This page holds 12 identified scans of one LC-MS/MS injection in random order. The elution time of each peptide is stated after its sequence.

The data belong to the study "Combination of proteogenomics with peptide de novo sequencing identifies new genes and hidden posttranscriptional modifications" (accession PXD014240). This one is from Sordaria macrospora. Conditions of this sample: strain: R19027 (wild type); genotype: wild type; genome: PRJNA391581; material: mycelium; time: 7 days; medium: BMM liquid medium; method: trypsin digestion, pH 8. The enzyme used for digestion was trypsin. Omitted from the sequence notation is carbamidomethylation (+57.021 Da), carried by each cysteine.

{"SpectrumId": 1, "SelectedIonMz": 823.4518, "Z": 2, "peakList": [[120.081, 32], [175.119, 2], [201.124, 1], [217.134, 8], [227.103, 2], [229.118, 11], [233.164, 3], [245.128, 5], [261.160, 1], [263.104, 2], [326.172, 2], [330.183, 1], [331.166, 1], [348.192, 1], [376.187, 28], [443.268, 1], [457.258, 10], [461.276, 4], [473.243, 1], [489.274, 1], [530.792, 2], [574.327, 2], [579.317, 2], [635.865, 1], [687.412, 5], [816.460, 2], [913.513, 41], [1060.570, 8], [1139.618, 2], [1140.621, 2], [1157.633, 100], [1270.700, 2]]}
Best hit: LDFLPFPELTQAVR
Posterior probability: 99%
Other possibilities: none in contention
Fragment matches: F immonium (120.08), y1 (175.12), a2 (201.12), int(PF-CO) (217.13), int(PE) (227.10), b2 (229.12), int(FL-CO) (233.16), int(PF) (245.13), int(FL) (261.16), int(DF) (263.10), a3 (348.19), b3 (376.19), y8²⁺ (457.26), a4 (461.28), b4 (489.27), y9²⁺ (530.79), y5 (574.33), y10²⁺ (579.32), y11²⁺ (635.87), y6 (687.41), y7 (816.46), y8 (913.51), y9 (1060.57), y10-H2O (1139.62), y10-NH3 (1140.62), y10 (1157.63), y11 (1270.70)
Elution time: 96.8 minutes

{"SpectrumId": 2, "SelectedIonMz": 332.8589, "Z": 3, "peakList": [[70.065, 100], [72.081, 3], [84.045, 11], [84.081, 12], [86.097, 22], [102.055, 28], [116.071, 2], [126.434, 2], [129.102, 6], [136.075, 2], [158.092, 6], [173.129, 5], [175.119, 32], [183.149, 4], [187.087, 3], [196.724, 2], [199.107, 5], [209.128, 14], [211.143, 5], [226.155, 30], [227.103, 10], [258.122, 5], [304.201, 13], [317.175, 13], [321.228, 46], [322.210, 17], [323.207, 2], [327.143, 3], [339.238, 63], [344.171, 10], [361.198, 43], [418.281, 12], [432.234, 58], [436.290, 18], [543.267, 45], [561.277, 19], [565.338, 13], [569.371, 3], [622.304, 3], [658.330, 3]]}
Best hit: KPLPEAWR
Posterior probability: 99%
Other possibilities: none in contention
Fragment matches: P immonium (70.07), E-H2O immonium (84.05), K-NH3 immonium (84.08), L/I immonium (86.10), E immonium (102.06), y1-NH3 (158.09), y1 (175.12), int(PL-CO) (183.15), int(PE-CO) (199.11), b2-NH3 (209.13), int(PL) (211.14), b2 (226.16), int(PE) (227.10), int(AW) (258.12), b3-H2O (321.23), b3-NH3 (322.21), b3 (339.24), y2-NH3 (344.17), y2 (361.20), b4-H2O (418.28), y3 (432.23), b4 (436.29), y4-H2O (543.27), y4 (561.28), b5 (565.34), y5 (658.33)
Elution time: 18.9 minutes

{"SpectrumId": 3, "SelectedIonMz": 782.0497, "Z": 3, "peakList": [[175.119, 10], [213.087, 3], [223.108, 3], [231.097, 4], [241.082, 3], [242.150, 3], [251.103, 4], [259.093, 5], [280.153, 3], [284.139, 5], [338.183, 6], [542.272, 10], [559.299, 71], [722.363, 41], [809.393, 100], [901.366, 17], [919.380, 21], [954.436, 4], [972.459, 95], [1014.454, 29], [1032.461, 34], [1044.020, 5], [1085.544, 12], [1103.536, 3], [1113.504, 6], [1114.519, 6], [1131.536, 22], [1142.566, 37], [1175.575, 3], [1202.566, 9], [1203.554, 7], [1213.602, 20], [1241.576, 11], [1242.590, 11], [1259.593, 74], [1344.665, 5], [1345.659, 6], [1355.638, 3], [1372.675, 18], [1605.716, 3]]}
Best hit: EEYERPDLVAGLYSYPWTR
Posterior probability: 99%
Other possibilities: none in contention
Fragment matches: y1 (175.12), int(PD) (213.09), int(YS-CO) (223.11), a2 (231.10), b2-H2O (241.08), int(AGL) (242.15), int(YS) (251.10), b2 (259.09), y4²⁺ (280.15), int(PW) (284.14), y4-NH3 (542.27), y4 (559.30), y5 (722.36), y6 (809.39), b7-H2O (901.37), b7 (919.38), y7 (972.46), b8-H2O (1014.45), b8 (1032.46), y8 (1085.54), a9 (1103.54), b9 (1131.54), y9 (1142.57), b10 (1202.57), y10 (1213.60), b11-H2O (1241.58), b11-H2O+i (1242.59), b11 (1259.59), b12-NH3 (1355.64), b12 (1372.68)
Elution time: 74.2 minutes

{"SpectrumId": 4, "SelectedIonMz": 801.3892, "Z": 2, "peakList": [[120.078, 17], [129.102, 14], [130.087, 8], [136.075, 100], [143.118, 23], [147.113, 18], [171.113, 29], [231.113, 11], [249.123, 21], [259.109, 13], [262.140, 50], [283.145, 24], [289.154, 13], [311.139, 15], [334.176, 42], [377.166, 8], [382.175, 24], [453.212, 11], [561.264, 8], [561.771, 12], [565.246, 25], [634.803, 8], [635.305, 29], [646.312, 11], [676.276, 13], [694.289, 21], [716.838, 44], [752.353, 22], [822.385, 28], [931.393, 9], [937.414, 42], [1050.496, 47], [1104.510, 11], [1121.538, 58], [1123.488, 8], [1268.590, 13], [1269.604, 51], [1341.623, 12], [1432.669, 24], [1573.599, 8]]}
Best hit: VAYFALDKESTDDK
Posterior probability: 99%
Other possibilities: none in contention
Fragment matches: F immonium (120.08), y1-H2O (129.10), y1-NH3 (130.09), Y immonium (136.08), a2 (143.12), y1 (147.11), b2 (171.11), y2 (262.14), int(YF-CO) (283.15), int(YF) (311.14), b3 (334.18), y3 (377.17), int(AYF) (382.18), int(AYFA) (453.21), y10²⁺ (561.26), y5 (565.25), y11²⁺ (634.80), y6-H2O (676.28), y6 (694.29), y7 (822.39), y8 (937.41), y9 (1050.50), y10-NH3 (1104.51), y10 (1121.54), y11 (1268.59)
Elution time: 34.6 minutes

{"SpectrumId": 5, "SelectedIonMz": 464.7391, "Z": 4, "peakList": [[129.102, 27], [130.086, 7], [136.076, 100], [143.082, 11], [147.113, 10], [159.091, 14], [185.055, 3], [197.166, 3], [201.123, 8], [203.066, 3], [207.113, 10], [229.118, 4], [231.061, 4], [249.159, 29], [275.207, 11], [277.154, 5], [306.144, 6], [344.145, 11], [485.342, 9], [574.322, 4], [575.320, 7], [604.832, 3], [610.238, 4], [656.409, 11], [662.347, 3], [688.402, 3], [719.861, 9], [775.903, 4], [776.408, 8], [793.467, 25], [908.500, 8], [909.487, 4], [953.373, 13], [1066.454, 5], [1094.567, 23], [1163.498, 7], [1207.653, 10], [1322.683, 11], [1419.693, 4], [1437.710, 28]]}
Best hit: AAYLDDLWDHGNPLKK
Posterior probability: 99%
Other possibilities: none in contention
Fragment matches: y1-H2O (129.10), y1-NH3 (130.09), Y immonium (136.08), b2 (143.08), y1 (147.11), W immonium (159.09), int(LD-CO) (201.12), int(DD-CO) (203.07), int(LD) (229.12), int(DD) (231.06), int(YL-CO) (249.16), y2 (275.21), int(YL) (277.15), b3 (306.14), int(LDD) (344.15), y4 (485.34), y6 (656.41), y13²⁺ (775.90), y7 (793.47), y8 (908.50), y9 (1094.57), y10 (1207.65), y11 (1322.68), y12-H2O (1419.69), y12 (1437.71)
Elution time: 54.0 minutes

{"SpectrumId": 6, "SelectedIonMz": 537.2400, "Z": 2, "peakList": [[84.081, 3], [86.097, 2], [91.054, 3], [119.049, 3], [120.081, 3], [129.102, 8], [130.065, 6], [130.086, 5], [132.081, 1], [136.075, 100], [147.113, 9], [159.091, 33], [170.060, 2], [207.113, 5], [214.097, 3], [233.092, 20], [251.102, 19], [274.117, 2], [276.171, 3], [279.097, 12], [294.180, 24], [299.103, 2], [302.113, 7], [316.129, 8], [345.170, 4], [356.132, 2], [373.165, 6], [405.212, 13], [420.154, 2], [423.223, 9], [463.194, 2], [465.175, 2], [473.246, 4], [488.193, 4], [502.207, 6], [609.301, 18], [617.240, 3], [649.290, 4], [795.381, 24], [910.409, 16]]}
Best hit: YDWWEFK
Posterior probability: 99%
Other possibilities: none in contention
Fragment matches: K-NH3 immonium (84.08), F immonium (120.08), y1-H2O (129.10), y1-NH3 (130.09), Y immonium (136.08), y1 (147.11), W immonium (159.09), a2 (251.10), int(DW-CO) (274.12), y2-H2O (276.17), b2 (279.10), y2 (294.18), int(DW) (302.11), int(WE) (316.13), int(WW-CO) (345.17), int(WW) (373.17), y3-H2O (405.21), y3 (423.22), int(WEF) (463.19), b3 (465.18), int(DWW) (488.19), int(WWE) (502.21), y4 (609.30), y5 (795.38), y6 (910.41)
Elution time: 65.6 minutes

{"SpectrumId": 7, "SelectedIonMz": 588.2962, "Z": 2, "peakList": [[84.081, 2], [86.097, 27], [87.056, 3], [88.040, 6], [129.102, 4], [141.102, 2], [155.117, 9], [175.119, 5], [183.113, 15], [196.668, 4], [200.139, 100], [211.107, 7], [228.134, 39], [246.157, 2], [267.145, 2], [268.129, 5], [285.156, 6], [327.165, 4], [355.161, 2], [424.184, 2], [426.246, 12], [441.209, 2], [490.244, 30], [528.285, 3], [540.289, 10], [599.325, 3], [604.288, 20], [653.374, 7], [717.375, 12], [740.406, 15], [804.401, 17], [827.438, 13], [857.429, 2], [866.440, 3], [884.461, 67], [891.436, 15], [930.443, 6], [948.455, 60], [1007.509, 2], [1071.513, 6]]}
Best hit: NLGSSLNPM[+15.9949]AR
Posterior probability: 99%
Other possibilities: none in contention
Fragment matches: L/I immonium (86.10), a1 (87.06), y1 (175.12), a2 (200.14), b2-NH3 (211.11), b2 (228.13), y2 (246.16), b3-H2O (267.15), b3-NH3 (268.13), b3 (285.16), b4-NH3 (355.16), y4-CH4SO (426.25), b5-H2O (441.21), y4 (490.24), y5-CH4SO (540.29), y5 (604.29), y6-CH4SO (653.37), y6 (717.38), y7-CH4SO (740.41), y7 (804.40), y8-CH4SO (827.44), b9-CH4SO (866.44), y9-CH4SO (884.46), y8 (891.44), b9 (930.44), y9 (948.46)
Elution time: 23.6 minutes

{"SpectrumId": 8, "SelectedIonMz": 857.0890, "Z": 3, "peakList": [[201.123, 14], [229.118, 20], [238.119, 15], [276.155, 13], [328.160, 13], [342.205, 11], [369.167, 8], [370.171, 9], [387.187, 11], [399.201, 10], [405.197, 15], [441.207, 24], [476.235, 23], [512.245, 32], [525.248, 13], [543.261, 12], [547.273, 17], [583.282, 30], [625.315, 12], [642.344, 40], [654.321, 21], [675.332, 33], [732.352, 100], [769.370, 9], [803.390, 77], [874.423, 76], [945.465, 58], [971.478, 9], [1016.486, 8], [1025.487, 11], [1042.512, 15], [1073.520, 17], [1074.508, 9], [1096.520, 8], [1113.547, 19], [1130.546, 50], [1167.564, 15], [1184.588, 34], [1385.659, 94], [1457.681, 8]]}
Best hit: DLLSNVGSGGAAAAPSAGGAAAAGGAAAEEK
Posterior probability: 99%
Other possibilities: none in contention
Fragment matches: a2 (201.12), b2 (229.12), y2 (276.16), b3 (342.21), int(PSAGG) (370.17), y3-H2O (387.19), y3 (405.20), int(PSAGGA) (441.21), y4 (476.24), y5 (547.27), b6-NH3 (625.32), b6 (642.34), y7 (675.33), y8 (732.35), b8-NH3 (769.37), y9 (803.39), y10 (874.42), y11 (945.47), b11 (971.48), y12 (1016.49), b12-NH3 (1025.49), b12 (1042.51), y13 (1073.52), b13-NH3 (1096.52), b13 (1113.55), y14 (1130.55), b14-NH3 (1167.56), b14 (1184.59), y17 (1385.66)
Elution time: 54.8 minutes

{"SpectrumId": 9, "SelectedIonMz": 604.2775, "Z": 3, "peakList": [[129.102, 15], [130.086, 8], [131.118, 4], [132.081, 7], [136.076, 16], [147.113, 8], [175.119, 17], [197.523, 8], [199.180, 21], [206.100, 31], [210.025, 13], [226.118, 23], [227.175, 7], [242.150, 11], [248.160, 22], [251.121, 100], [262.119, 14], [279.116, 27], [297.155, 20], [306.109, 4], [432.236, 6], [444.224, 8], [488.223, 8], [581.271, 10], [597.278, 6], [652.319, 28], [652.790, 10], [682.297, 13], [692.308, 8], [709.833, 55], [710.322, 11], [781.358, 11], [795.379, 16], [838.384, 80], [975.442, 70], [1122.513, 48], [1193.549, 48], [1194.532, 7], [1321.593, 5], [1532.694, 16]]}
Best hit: MFNPQAFHGEGYWAR
Posterior probability: 99%
Other possibilities: none in contention
Fragment matches: Y immonium (136.08), y1 (175.12), int(PQ) (226.12), a2 (251.12), int(FN) (262.12), b2 (279.12), int(PQA) (297.16), y3 (432.24), int(PQAF) (444.22), y8²⁺ (488.22), y10²⁺ (597.28), y5 (652.32), y11-NH3²⁺ (652.79), y12²⁺ (709.83), y6 (781.36), y7 (838.38), y8 (975.44), y9 (1122.51), y10 (1193.55), y11 (1321.59), y13 (1532.69)
Elution time: 51.2 minutes

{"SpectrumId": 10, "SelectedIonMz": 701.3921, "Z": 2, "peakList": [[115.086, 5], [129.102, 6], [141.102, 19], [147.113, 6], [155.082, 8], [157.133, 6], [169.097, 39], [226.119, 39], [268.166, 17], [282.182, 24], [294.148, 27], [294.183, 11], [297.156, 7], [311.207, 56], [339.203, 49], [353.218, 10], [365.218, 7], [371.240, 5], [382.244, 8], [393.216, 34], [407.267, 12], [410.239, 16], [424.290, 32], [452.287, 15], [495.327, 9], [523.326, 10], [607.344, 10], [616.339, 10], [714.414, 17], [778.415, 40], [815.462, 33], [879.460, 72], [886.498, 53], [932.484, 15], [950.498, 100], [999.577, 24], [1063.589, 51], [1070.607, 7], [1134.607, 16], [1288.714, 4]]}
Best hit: IGPALATGNTIVM[+15.9949]K
Posterior probability: 99%
Other possibilities: none in contention
Fragment matches: y1-H2O (129.10), int(PA-CO) (141.10), y1 (147.11), int(GP) (155.08), int(PA) (169.10), int(GPA) (226.12), b3 (268.17), int(PAL) (282.18), y2 (294.15), a4 (311.21), b4 (339.20), int(PALA) (353.22), y3 (393.22), a5 (424.29), b5 (452.29), a6 (495.33), b6 (523.33), y5 (607.34), y12²⁺ (616.34), y7-CH4SO (714.41), y7 (778.42), y8-CH4SO (815.46), y8 (879.46), y9-CH4SO (886.50), y9-H2O (932.48), y9 (950.50), y10-CH4SO (999.58), y10 (1063.59)
Elution time: 49.0 minutes

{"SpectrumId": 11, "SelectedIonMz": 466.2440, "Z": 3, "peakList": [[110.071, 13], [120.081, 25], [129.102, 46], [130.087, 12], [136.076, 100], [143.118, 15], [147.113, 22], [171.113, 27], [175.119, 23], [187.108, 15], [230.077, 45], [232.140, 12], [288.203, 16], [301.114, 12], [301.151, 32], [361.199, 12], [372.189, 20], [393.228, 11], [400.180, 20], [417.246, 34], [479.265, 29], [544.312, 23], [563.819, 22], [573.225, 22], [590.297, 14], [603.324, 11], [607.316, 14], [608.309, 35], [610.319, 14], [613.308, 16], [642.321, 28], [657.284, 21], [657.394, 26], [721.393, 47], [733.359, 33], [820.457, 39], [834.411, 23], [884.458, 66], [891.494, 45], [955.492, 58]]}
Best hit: IGGDVAYLEGM[+15.9949]KK
Posterior probability: 99%
Other possibilities: none in contention
Fragment matches: y1-H2O (129.10), y1-NH3 (130.09), Y immonium (136.08), a2 (143.12), y1 (147.11), b2 (171.11), int(GGD) (230.08), y6²⁺ (361.20), y4 (479.27), y5-CH4SO (544.31), y5-H2O (590.30), y5 (608.31), y12-CH4SO²⁺ (610.32), y12²⁺ (642.32), y6-CH4SO (657.39), y6 (721.39), y7-CH4SO (820.46), y7 (884.46), y8-CH4SO (891.49), y8 (955.49)
Elution time: 31.2 minutes

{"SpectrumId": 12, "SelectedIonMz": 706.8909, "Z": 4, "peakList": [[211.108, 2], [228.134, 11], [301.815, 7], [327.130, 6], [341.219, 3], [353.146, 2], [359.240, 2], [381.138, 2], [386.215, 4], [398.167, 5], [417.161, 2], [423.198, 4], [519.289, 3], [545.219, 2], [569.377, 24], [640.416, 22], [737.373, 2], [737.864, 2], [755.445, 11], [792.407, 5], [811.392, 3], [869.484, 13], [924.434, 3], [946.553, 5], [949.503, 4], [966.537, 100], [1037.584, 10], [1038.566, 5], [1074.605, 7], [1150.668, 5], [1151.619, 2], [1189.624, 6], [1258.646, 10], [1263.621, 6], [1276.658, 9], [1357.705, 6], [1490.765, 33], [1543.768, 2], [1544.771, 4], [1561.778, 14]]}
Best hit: VQILQHNLQDSVDAIIAPNDAPLALR
Posterior probability: 99%
Other possibilities: none in contention
Fragment matches: b2-NH3 (211.11), b2 (228.13), int(PND) (327.13), b3 (341.22), y3 (359.24), int(APND) (398.17), int(DSVD) (417.16), y10²⁺ (519.29), y5 (569.38), y6 (640.42), b13-NH3²⁺ (737.37), y7 (755.45), y8 (869.48), b8 (946.55), y9-NH3 (949.50), y9 (966.54), y10 (1037.58), b9 (1074.61), y11 (1150.67), b10 (1189.62), b11-H2O (1258.65), b11 (1276.66), b12-H2O (1357.71), b13 (1490.77), b14-H2O (1543.77), b14-NH3 (1544.77), b14 (1561.78)
Elution time: 81.8 minutes